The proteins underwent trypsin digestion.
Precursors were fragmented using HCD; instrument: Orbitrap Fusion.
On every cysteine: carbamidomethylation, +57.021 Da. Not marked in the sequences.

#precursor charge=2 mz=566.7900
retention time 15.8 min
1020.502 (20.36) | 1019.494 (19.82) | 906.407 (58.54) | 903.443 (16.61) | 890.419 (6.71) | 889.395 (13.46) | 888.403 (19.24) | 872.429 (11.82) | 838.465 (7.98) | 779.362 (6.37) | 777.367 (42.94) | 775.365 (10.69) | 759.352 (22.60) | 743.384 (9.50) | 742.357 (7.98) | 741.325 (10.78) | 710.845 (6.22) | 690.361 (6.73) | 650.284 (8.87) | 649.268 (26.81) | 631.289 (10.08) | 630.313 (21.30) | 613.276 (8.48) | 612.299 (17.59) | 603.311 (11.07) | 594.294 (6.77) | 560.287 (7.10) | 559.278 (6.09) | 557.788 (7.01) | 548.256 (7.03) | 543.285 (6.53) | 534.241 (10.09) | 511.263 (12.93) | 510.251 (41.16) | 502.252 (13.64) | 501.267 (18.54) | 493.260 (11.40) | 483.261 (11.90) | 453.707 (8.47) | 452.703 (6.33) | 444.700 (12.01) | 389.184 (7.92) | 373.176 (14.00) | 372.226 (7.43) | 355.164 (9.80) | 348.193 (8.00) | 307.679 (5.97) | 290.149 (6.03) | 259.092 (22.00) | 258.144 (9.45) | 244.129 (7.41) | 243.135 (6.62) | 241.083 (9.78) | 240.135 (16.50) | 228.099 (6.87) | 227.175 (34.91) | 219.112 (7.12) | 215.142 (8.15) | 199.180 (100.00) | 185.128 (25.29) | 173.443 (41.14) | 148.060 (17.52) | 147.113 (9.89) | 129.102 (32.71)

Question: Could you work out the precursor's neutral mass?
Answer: (m/z − 1.00728) × 2 = 1131.565 Da.

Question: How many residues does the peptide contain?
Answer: It contains 9 residues.

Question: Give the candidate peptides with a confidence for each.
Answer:
1. ILEKDKEEE | 0.99

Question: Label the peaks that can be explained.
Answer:
148.060: y1
199.180: a2
227.175: b2
240.135: internal EK-H2O
243.135: internal LE
244.129: internal KD
258.144: internal EK
259.092: y2-H2O
372.226: internal KDK
389.184: y6++
444.700: y7-H2O++
453.707: y7++
493.260: b8++
501.267: internal EKDK
510.251: y8++
534.241: y4
557.788: p-H2O++
649.268: y5
759.352: y6-H2O
777.367: y6
838.465: b7-H2O
888.403: y7-H2O
889.395: y7-NH3
906.407: y7
1019.494: y8
1020.502: y8 13C

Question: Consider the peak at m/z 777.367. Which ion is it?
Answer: You are looking at y6 at m/z 777.367, which corresponds to the last 6 residues (KDKEEE), charge 1+.